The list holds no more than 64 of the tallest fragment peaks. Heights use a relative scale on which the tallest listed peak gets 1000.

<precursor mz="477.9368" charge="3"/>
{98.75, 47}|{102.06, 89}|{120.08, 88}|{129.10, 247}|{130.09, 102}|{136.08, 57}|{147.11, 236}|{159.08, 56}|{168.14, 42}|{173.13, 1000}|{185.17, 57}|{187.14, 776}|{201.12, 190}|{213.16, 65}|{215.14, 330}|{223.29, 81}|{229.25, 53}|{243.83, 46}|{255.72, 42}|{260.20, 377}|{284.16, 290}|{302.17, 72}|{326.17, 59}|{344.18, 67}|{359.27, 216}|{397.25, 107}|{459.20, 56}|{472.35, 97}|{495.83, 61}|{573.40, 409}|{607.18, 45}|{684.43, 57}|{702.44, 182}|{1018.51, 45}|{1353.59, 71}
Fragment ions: y1 147.11, y2 260.20, y3 359.27, y4 472.35, y5 573.40, y6 702.44, b2 201.12, b3 302.17, y1-H2O 129.10, y1-NH3 130.09, y6-H2O 684.43, b3-H2O 284.16, b4-H2O 397.25, a2 173.13, internal LV-CO 185.17, internal LT-CO 187.14, internal LV 213.16, internal LT 215.14, internal TIE-H2O 326.17, internal TIE 344.18, imm. E 102.06
ID: SLTIEDAETLVLK (99%)
Calculated monoisotopic mass: 1430.7868 Da
Mass error: +1.2 ppm
Intensity explained: 86%
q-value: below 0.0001
Organism: Verticillium dahliae
Neutral mass: 1430.789 Da

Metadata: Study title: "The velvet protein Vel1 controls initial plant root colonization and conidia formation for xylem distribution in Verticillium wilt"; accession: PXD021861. The sample comes from Verticillium dahliae JR2. Conditions of this sample: strain: JR2; material: mycelium; medium: potato dextrose medium; time: 72 h growth; extract: GFP-Trap affinity pull-down. Digestion: trypsin. Acquired on Q Exactive HF. The peak lists were processed by MaxQuant, which moves fragments of known charge to their 1+ m/z.